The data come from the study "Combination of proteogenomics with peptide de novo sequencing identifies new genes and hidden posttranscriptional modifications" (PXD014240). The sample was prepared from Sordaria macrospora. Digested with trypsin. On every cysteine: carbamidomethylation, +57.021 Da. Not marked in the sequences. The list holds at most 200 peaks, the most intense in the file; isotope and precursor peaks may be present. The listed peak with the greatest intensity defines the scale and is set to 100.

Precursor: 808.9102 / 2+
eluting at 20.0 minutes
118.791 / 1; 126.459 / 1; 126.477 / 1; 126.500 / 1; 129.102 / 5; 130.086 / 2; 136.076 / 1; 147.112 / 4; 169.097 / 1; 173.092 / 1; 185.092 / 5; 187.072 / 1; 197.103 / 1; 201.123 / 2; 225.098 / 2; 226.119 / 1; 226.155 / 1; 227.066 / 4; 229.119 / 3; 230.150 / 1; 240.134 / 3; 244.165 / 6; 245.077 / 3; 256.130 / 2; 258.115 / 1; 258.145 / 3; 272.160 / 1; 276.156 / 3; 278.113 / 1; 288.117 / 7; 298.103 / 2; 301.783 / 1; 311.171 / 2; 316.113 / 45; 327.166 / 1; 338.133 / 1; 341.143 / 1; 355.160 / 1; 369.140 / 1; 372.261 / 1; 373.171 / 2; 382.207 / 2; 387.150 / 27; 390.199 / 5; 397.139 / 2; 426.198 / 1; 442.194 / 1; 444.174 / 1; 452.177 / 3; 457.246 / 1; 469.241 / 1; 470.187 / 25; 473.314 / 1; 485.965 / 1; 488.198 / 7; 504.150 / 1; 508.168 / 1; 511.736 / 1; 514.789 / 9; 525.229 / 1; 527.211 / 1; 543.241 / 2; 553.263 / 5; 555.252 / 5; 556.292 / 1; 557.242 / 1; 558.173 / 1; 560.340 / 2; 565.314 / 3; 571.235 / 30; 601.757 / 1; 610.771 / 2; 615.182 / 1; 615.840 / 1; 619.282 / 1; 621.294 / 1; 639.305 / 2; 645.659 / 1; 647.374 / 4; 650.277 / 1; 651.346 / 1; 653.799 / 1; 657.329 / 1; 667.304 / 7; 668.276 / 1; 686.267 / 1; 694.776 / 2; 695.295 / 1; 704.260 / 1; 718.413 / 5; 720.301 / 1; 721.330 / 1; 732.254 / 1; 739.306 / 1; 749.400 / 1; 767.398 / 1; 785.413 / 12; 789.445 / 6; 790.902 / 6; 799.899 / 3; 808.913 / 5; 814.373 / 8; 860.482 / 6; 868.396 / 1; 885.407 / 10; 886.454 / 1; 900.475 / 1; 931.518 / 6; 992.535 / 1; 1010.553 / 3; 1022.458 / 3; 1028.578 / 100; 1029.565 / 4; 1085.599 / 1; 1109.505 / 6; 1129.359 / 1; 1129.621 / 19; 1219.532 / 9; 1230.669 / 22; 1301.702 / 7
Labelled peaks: 147.112 is y1 +K; 244.165 is y2 +P; 372.261 is y3 +K; 560.340 is y5 +ST; 647.374 is y6 +S; 718.413 is y7 +A; 789.445 is y8 +A; 860.482 is y9 +A; 931.518 is y10 +A; 1028.578 is y11 +P; 514.789 is y11 2+; 1129.621 is y12 +T; 565.314 is y12 2+; 1230.669 is y13 +T; 615.840 is y13 2+; 1301.702 is y14 +A; 245.077 is b2 +(+42.01)-SD; 316.113 is b3 +A; 387.150 is b4 +A; 488.198 is b5 +T; 129.102 is y1-H2O; 130.086 is y1-NH3; 226.155 is y2-H2O; 1010.553 is y11-H2O; 227.066 is b2-H2O; 298.103 is b3-H2O; 369.140 is b4-H2O; 470.187 is b5-H2O; 571.235 is b6-H2O; 288.117 is a3; 799.899 is p-H2O 2+; 808.913 is p 2+; 169.097 is int. PA; 173.092 is int. AT; 187.072 is int. DA; 230.150 is int. TK; 240.134 is int. PAA; 311.171 is int. PAAA; 382.207 is int. PAAAA; 469.241 is int. PAAAAS
Best match: (+42.01)-SDAATTPAAAASSTKPK
Match probability: 99%
PTMs: acetylation on the N-terminus
Chemical formula: C67H113N19O27
Calculated mass: 1615.8053 Da
Observed mass: 1615.806 Da
Order not shown by the fragments: S1-D2, S13-T14